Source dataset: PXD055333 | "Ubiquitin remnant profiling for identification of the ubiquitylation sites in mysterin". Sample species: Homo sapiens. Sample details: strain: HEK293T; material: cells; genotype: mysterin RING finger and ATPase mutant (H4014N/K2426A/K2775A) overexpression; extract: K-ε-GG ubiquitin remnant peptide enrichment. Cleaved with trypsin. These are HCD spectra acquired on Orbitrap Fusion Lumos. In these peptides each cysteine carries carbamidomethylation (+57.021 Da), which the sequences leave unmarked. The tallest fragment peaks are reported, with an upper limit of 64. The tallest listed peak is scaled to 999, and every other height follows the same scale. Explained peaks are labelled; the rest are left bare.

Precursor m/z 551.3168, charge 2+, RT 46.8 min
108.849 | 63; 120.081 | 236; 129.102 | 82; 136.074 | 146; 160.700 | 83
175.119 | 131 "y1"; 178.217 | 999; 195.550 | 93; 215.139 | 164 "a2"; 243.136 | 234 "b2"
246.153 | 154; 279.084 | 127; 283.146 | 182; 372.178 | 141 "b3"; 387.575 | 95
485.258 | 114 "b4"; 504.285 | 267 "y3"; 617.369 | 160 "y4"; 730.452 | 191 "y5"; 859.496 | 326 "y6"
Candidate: LEELLSK(gg)R [high]
Elemental formula: C47H84N14O16 | Calculated monoisotopic mass: 1100.6190 Da | Intensity explained: 43% | Bond coverage: 5 of 7 | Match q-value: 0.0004 | Species: Homo sapiens | Observed mass: 1100.619 Da